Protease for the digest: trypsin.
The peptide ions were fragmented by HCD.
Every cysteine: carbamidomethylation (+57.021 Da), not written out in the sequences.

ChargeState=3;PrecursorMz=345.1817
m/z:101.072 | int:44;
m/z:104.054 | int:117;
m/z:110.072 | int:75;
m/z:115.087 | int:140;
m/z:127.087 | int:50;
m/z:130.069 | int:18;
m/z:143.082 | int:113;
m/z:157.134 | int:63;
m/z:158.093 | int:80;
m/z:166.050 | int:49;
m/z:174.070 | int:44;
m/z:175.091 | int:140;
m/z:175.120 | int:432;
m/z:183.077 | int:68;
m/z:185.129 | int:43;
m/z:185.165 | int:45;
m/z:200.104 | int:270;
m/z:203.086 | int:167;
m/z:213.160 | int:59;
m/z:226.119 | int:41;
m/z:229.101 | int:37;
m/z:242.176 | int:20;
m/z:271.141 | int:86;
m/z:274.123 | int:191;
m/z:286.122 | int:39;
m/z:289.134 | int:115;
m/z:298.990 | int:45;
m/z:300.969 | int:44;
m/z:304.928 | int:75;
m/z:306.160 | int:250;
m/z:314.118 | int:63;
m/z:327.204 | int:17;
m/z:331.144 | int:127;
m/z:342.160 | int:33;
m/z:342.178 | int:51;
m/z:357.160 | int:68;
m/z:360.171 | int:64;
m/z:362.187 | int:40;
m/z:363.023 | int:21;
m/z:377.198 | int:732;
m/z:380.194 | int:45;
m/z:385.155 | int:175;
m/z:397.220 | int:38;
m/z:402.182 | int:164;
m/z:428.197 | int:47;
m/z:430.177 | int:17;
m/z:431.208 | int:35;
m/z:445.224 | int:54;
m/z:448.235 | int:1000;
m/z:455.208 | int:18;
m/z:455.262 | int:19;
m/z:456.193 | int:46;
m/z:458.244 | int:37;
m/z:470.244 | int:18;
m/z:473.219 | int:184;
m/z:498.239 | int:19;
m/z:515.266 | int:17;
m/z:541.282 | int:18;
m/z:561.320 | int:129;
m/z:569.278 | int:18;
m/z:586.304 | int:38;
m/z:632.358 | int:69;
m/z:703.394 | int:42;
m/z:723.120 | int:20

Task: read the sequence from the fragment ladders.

Precursor neutral mass is 1032.523 Da (m/z 345.1817, charge state 3+).

y series, C-terminal end first, starting from the mass of water plus a proton (19.018):
y1 175.120: +156.102 = R
y2 306.160: +131.040 = M
y3 377.198: +71.038 = A
y4 448.235: +71.037 = A
y5 561.320: +113.085 = L/I
y6 632.358: +71.038 = A
y7 703.394: +71.036 = A
Step from the final y ion to the whole peptide (MH+): 330.14 = a stretch of undetermined residues

We read the b series from the N-terminus, starting from a proton (1.007):
b2 200.104: +199.097 = a gap, perhaps A + Q
b3 331.144: +131.040 = M
b4 402.182: +71.038 = A
b5 473.219: +71.037 = A
b6 586.304: +113.085 = L/I

These singly charged ions give only part of the sequence: (199.097 Da)MAALAAMR. L = Leu or Ile.

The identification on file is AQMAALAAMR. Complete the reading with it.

199.097 = AQ (calculated 199.096)
The peptide's calculated mass is 1032.521 Da.

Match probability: 0.99
Ion assignments:
448.24	y4
377.20	y3
175.12	y1
200.10	b2
306.16	y2
274.12	internal MAA
473.22	b5
385.16	b4-NH3
203.09	internal MA
402.18	b4
115.09	internal AA-CO
175.09	internal MA-CO
561.32	y5
331.14	b3
104.05	immonium M
289.13	y2-NH3
143.08	internal AA
158.09	y1-NH3
632.36	y6
183.08	b2-NH3
360.17	y3-NH3
314.12	b3-NH3
157.13	internal AL-CO
445.22	a5
456.19	b5-NH3
101.07	immonium Q
185.13	internal AL
703.39	y7
586.30	b6
431.21	y4-NH3
455.21	b5-H2O
569.28	b6-NH3
327.20	internal AALA